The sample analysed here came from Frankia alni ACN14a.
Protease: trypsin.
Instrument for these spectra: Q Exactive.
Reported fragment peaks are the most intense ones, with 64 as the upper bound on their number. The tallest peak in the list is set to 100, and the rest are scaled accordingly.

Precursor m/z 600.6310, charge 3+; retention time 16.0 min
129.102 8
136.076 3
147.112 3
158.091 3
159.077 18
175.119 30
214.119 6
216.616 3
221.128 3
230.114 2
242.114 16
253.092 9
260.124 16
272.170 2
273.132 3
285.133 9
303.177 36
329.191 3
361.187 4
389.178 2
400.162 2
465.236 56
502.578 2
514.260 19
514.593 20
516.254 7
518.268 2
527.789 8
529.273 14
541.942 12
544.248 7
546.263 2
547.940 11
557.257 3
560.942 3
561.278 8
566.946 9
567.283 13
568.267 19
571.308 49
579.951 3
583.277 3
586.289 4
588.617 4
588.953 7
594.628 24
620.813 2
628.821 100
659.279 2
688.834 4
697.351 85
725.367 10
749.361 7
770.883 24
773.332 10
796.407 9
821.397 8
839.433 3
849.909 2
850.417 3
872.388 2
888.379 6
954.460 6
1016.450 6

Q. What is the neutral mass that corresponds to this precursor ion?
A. 1798.871 Da, from (m/z − 1.00728) × 3.

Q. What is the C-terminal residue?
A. The residue is arginine (R).

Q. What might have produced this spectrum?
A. {"TGTFHDSAAVAGRPEQR": "99%"}

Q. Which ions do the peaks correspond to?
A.
| m/z | ion |
|---|---|
| 175.119 | y1 |
| 303.177 | y2 |
| 216.616 | y3 2+ |
| 529.273 | y4 |
| 527.789 | y10 2+ |
| 571.308 | y11 2+ |
| 628.821 | y12 2+ |
| 697.351 | y13 2+ |
| 770.883 | y14 2+ |
| 514.260 | y14 3+ |
| 821.397 | y15 2+ |
| 547.940 | y15 3+ |
| 849.909 | y16 2+ |
| 566.946 | y16 3+ |
| 159.077 | b2 |
| 260.124 | b3 |
| 544.248 | b5 |
| 659.279 | b6 |
| 888.379 | b9 |
| 749.361 | b15 2+ |
| 158.091 | y1-NH3 |
| 725.367 | y6-NH3 |
| 796.407 | y7-NH3 |
| 688.834 | y13-NH3 2+ |
| 242.114 | b3-H2O |
| 389.178 | b4-H2O |
| 516.254 | a5 |
| 594.628 | precursor-H2O 3+ |
| 230.114 | internal SAA |
| 253.092 | internal HD |
| 285.133 | internal FH |
| 400.162 | internal FHD |
| 514.593 | y14 3+ isotope |
| 567.283 | y16 3+ isotope |
| 850.417 | y16 2+ isotope |